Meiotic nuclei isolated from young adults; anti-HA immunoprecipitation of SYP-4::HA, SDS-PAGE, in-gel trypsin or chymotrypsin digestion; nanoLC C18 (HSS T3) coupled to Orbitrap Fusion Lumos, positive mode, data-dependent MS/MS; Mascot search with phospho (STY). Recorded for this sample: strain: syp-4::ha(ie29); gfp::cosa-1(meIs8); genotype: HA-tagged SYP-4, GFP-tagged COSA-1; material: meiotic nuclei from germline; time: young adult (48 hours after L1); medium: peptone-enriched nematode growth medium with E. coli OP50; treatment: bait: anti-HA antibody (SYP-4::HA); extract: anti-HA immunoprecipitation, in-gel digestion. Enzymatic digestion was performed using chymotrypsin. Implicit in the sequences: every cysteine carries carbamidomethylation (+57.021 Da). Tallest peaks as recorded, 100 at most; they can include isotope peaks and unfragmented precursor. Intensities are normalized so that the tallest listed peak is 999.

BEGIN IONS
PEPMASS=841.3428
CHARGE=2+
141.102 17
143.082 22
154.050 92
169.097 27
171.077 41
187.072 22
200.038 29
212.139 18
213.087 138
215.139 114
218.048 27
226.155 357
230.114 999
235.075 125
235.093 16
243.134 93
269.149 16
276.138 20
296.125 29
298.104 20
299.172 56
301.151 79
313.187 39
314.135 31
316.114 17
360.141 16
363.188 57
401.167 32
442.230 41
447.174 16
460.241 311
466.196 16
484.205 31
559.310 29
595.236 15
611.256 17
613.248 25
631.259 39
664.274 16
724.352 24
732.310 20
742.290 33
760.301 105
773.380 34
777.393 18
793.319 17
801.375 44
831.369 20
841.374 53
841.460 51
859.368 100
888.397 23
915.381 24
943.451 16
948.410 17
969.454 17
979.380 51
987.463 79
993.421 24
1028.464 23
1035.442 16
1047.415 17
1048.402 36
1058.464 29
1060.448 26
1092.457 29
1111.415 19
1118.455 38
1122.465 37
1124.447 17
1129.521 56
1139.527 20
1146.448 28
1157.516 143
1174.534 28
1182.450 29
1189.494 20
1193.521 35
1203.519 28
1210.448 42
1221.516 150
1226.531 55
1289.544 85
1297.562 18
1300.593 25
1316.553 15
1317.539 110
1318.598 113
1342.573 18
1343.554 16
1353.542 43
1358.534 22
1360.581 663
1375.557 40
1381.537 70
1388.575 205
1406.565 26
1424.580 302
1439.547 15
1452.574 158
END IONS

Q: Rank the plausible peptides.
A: LEGEESRM[Oxidation]SGECAPN
Posterior probability: 99%
Other possibilities: -

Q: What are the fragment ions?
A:
y2+: 230.114
a13+: 1424.580
b13-CH4SO+: 1388.575
b13+: 1452.574
b11+: 1221.516
y2-NH3+: 213.087
a2+: 215.139
b12-CH4SO+: 1317.539
b2+: 243.134
y3+: 301.151
b12+: 1381.537
b7+: 801.375
a12+: 1353.542
y13-CH4SO+: 1375.557
a7+: 773.380
b10+: 1092.457
y10-CH4SO+: 1060.448
b10-CH4SO+: 1028.464
int EGE-H2O: 298.104
y11-CH4SO+: 1189.494
b8+: 948.410
int EGE: 316.114
y10+: 1124.447
b11++: 611.256
b9+: 1035.442
b8-NH3++: 466.196
y13+: 1439.547

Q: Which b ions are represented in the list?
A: b2, b7, b8, b9, b10, b11, b12 and b13.

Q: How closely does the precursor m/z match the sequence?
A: The error is -0.5 ppm relative to the theoretical m/z of 841.3433.

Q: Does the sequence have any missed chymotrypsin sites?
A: 1 (after L1).

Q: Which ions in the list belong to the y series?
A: y2, y3, y10 and y13.